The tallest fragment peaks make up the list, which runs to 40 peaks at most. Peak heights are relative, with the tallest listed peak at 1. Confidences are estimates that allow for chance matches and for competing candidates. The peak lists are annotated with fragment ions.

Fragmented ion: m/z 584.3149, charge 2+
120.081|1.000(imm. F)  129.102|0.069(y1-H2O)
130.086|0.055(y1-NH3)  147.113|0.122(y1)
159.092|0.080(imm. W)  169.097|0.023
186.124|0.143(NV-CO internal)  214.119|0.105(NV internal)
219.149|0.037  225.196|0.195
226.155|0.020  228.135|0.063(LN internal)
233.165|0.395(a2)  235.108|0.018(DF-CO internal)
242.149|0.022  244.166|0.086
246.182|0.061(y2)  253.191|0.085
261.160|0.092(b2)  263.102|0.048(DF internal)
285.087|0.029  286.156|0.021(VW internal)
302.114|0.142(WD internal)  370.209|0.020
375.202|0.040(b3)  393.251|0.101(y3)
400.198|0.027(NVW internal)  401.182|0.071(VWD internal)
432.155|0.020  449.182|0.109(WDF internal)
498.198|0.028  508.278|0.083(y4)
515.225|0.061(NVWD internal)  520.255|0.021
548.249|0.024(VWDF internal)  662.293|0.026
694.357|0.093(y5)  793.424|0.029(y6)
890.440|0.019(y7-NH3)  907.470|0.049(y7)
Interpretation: FLNVWDFVK - 0.99
Elemental formula: C59H82N12O13
Mass error: +2.4 ppm
Matched intensity: 84%
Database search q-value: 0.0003
Protein: Lipoprotein (TDE_0186, Q73RA5)
Organism: Treponema denticola
Order taken from the database: F1-L2

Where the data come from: Species: Treponema denticola ATCC 35405. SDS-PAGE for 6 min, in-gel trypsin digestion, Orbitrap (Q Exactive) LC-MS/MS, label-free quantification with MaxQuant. The proteins had been digested by trypsin. Fragmentation: HCD; instrument: Q Exactive.